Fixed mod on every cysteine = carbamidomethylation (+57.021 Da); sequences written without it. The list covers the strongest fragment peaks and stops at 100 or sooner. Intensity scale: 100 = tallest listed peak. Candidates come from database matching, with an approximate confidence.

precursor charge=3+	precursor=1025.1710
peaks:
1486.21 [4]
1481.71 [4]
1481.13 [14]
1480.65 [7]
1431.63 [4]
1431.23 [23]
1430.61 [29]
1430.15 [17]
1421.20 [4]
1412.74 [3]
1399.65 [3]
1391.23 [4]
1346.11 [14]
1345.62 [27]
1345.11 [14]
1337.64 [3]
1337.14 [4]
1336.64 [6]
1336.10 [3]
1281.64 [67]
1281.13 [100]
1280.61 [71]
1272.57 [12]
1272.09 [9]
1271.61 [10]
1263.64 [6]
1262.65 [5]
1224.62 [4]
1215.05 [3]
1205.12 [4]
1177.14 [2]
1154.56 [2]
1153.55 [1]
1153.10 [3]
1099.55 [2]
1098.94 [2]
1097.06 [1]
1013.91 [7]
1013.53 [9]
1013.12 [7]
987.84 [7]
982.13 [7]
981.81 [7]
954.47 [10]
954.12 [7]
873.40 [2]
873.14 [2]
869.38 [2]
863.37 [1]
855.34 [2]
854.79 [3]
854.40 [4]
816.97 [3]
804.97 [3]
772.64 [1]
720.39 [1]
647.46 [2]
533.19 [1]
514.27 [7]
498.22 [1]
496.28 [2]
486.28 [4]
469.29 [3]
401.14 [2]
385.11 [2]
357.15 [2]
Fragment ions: y3 +LPR = 385.11, y12 = 1399.65, y26++ = 1430.61, y26+++ = 954.47, b23++ = 1224.62, b26++ +LAG = 1345.62, b26-H2O++ = 1336.10, b24-H2O++ or y23-H2O++ = 1272.09, y23++ or b24++ = 1281.13
Ranking: {"GGVPMATPVFDGASEEEIRDM(+15.99)LELAGLPR": "toss-up, 45%", "GGVPM(+15.99)ATPVFDGASEEEIRDMLELAGLPR": "long shot, 15%"}
The peaks do not settle the modification site.
Observed mass: 3072.491 Da

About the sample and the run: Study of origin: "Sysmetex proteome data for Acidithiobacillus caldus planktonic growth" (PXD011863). organism=Acidithiobacillus caldus. Proteolytic enzyme: trypsin. MS/MS acquired on LTQ Orbitrap Elite. Fragment masses are of low resolution, good to about 0.5 m/z.